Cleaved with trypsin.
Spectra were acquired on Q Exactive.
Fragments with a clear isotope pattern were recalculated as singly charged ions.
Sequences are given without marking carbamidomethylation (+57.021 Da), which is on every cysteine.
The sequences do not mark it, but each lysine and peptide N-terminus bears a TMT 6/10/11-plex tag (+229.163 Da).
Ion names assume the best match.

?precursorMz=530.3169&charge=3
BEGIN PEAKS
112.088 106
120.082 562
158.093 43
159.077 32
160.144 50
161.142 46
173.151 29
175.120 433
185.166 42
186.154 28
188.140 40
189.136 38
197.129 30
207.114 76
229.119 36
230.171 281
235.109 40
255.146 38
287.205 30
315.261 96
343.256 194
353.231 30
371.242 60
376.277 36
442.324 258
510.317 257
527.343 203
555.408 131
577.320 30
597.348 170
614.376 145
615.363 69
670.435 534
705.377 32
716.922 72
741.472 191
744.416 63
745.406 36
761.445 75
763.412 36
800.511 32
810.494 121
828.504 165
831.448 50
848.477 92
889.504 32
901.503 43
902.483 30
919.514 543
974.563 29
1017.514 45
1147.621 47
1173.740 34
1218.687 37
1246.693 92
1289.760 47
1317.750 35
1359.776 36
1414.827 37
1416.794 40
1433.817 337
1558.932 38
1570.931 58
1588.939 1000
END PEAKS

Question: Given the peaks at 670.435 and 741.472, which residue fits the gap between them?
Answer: Delta = 71.037; match: alanine (A) (residue mass 71.037).

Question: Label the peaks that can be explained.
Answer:
ion	m/z
y1	175.120
y4	527.343
y5	614.376
y6	761.445
y7	848.477
y8	919.514
y10	1147.621
y11	1246.693
b1	343.256
b2	442.324
b3	555.408
b4	670.435
b5	741.472
b6	828.504
b11	1414.827
y1-NH3	158.093
y4-NH3	510.317
y5-NH3	597.348
y6-NH3	744.416
y7-NH3	831.448
y8-H2O	901.503
y8-NH3	902.483
y9-NH3	1017.514
b6-H2O	810.494
a1	315.261
a6	800.511
p	1588.939
AS internal	159.077
PV internal	197.129
SF-CO internal	207.114
LD internal	229.119
SF internal	235.109
PVR internal	353.231
imm R-NH3	112.088
imm F	120.082
intact tag	230.171

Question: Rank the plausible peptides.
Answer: IVLDASFSPVRR, very strong, 99%

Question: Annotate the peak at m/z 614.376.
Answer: Ion: y5. m/z: 614.376. Corresponds to the last 5 residues (SPVRR), charge 1+.

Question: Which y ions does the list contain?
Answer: y1, y4, y5, y6, y7, y8, y10 and y11.

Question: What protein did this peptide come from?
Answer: DNA-directed RNA polymerase subunit alpha (rpoA, Q0K645), residues 167 to 178.